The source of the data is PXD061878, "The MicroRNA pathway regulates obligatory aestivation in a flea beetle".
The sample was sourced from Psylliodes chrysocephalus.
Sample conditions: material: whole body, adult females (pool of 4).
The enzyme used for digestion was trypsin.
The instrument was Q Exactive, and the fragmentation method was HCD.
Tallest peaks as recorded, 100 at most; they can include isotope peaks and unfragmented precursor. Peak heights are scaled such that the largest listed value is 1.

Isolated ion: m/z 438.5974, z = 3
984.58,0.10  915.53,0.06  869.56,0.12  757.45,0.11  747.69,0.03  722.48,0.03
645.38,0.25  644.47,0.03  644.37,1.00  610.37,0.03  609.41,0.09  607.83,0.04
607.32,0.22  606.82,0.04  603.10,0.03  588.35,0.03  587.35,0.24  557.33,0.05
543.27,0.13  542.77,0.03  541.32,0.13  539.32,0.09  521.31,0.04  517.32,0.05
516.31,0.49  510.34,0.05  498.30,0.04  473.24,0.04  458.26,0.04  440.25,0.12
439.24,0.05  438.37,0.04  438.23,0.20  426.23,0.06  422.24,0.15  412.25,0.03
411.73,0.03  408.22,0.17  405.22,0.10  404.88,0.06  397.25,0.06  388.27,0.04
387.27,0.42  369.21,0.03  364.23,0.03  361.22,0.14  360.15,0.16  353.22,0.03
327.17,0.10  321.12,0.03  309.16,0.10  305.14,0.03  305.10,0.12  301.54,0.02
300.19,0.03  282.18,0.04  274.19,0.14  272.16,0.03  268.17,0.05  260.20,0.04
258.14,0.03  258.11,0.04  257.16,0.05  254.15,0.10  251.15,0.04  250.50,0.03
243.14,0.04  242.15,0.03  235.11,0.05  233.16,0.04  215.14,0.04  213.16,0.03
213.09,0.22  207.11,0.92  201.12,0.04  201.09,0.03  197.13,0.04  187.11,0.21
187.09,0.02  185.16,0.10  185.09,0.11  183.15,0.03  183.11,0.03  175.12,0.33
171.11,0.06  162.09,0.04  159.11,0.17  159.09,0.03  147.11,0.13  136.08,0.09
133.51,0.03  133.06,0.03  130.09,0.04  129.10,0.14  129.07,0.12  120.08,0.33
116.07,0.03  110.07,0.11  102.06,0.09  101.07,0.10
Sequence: VSVLSALGAEIVR (confidence 99%)
Modified residues: none
Precursor error: -0.8 ppm
Explained intensity: 39%
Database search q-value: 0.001
Source protein: Cystathionine beta-synthase (PSYICH_LOCUS10990, A0A9P0D205)
Residues: 169-181
Species: Psylliodes chrysocephalus
Precursor neutral mass: 1312.770 Da
Fragment matches: 102.06 is immonium E; 159.11 is a2; 175.12 is y1; 187.11 is b2; 242.15 is internal ALG; 257.16 is y2-NH3; 258.11 is internal GAE; 268.17 is b3-H2O; 274.19 is y2; 282.18 is internal SVL-H2O; 300.19 is internal SVL; 387.27 is y3; 388.27 is y3 iso1; 498.30 is y4-H2O; 516.31 is y4; 517.32 is y4 iso1; 539.32 is b6-H2O; 557.33 is b6; 587.35 is y5; 588.35 is y5 iso1; 644.37 is y6; 645.38 is y6 iso1; 757.45 is y7; 915.53 is y9